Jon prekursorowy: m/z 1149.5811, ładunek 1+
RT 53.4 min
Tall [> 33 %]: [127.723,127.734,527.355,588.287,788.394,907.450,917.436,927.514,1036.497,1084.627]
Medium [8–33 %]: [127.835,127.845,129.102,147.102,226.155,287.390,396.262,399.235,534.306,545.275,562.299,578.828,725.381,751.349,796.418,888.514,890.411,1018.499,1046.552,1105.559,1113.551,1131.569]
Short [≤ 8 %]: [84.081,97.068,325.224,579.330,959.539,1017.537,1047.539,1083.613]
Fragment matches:
y_5 588.29
y_6 751.35
y_7 907.45
y_8 1036.50
b_3 399.24
b_4 562.30
b_6 788.39
b_7 917.44
b_4-NH3 545.28
a_4 534.31
p-H2O 1131.57
Best match: IERYPEETL
Reliability: 99%
Molecular formula: C51H80N12O18; Monoisotopic mass: 1148.5714 Da; Explained intensity: 33%; Bond coverage: 6 of 8; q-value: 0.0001; From protein: DNA-dependent protein kinase catalytic subunit (PRKDC, P78527); Location: 3472-3480; Neutral mass: 1148.574 Da; Stretches of unproven order: P5-E6, T8-L9

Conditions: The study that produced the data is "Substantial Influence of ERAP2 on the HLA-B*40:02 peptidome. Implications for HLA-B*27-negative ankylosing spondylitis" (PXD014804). Biological source: Homo sapiens. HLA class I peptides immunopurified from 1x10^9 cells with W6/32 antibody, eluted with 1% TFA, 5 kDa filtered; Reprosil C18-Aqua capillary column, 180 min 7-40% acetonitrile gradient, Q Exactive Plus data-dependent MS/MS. Sample details: strain: HMy2.C1R transfected with HLA-B*40:02; material: B lymphoblastoid cells; extract: HLA class I-bound peptides (W6/32 immunoaffinity, acid elution). The analysis was done without digesting the sample with a protease. Fragmentation type: HCD.